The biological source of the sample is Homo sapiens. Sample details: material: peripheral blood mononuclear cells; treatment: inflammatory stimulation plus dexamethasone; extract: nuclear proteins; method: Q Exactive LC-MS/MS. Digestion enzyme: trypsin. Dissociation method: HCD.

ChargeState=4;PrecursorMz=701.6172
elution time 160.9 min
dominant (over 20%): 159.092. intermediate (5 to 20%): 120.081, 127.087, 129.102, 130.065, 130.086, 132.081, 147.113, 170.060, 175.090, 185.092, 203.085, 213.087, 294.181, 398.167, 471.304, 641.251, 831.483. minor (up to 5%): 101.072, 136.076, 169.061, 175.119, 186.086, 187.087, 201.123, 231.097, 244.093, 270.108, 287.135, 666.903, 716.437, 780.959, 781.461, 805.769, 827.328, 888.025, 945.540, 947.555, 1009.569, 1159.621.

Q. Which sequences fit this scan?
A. AMWPDGQQDITEVTKRPLTAGTLFK
Conf.: almost certain
Also possible: n/a

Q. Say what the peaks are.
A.
| m/z | ion |
|---|---|
| 159.092 | imm(W) |
| 120.081 | imm(F) |
| 129.102 | y1-18 |
| 175.090 | a2 |
| 294.181 | y2 |
| 147.113 | y1 |
| 831.483 | y15^2+ |
| 213.087 | internal-PD |
| 130.086 | y1-17 |
| 185.092 | internal-PD-28 |
| 641.251 | internal-PDGQQD |
| 398.167 | internal-PDGQ |
| 203.085 | b2 |
| 945.540 | y17^2+ |
| 716.437 | y13^2+ |
| 270.108 | internal-PDG |
| 805.769 | y22^3+ |
| 666.903 | y12^2+ |
| 888.025 | y16^2+ |
| 781.461 | y14^2+ isotope |
| 186.086 | internal-GQ |
| 1009.569 | y18^2+ |
| 780.959 | y14^2+ |
| 101.072 | imm(Q) |
| 201.123 | internal-VT |
| 231.097 | internal-TE |
| 947.555 | y9 |
| 244.093 | internal-QD |
| 1159.621 | y21^2+ |

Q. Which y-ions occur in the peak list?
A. y1, y2, y9, y12, y13, y14, y15, y16, y17, y18, y21 and y22.

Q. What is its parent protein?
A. Unconventional myosin-Ig (MYO1G, B0I1T2), residues 557 to 581.

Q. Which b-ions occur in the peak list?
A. b2.

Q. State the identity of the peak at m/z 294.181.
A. The peak at m/z 294.181 is assigned to y2, which represents the last 2 residues (FK), charge 1+.